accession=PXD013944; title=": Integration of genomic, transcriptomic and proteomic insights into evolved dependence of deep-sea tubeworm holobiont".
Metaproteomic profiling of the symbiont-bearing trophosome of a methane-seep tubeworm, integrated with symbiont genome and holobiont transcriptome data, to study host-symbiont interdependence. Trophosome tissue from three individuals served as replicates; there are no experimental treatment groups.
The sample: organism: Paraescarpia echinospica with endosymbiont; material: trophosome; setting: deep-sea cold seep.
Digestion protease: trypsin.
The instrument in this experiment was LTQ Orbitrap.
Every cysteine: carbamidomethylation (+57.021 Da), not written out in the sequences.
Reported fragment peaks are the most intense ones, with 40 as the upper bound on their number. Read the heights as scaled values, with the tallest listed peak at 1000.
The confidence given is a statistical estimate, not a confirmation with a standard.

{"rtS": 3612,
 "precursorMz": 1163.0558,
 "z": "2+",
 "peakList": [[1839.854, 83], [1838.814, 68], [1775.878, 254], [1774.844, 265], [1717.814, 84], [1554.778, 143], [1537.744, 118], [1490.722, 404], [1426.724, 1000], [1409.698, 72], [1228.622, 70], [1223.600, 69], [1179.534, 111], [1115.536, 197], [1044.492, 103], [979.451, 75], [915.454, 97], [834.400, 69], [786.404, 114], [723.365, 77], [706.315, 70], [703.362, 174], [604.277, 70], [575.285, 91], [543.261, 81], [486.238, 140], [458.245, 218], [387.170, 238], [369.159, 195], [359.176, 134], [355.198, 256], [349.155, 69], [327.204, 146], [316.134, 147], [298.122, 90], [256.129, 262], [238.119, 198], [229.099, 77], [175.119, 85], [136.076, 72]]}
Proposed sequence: MPSAVGYQPTLAEEM[Oxidation]GTLQER isolated at M+1
Estimated probability: 0.98
Elemental formula: C98H158N26O35S2
Matched intensity: 75%
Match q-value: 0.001
Precursor neutral mass: 2324.097 Da (M+1 peak)
Residues whose order the peaks leave open: M1-P2, P9-L11, A12-E13, E14-M15, G16-E20
Annotation: 136.076 (Y immonium), 175.119 (y1), 229.099 (b2), 238.119 (int. PSA-H2O), 256.129 (int. PSA), 298.122 (b3-H2O), 316.134 (b3), 355.198 (int. PSAV), 359.176 (a4), 369.159 (b4-H2O), 387.170 (b4), 458.245 (a5), 486.238 (b5), 543.261 (b6), 575.285 (int. PSAVGY), 703.362 (y6), 706.315 (b7), 915.454 (y8-CH4SO), 979.451 (y8), 1044.492 (y9-CH4SO), 1115.536 (y10-CH4SO), 1179.534 (y10), 1228.622 (y11-CH4SO), 1426.724 (y13-CH4SO), 1490.722 (y13), 1554.778 (y14-CH4SO)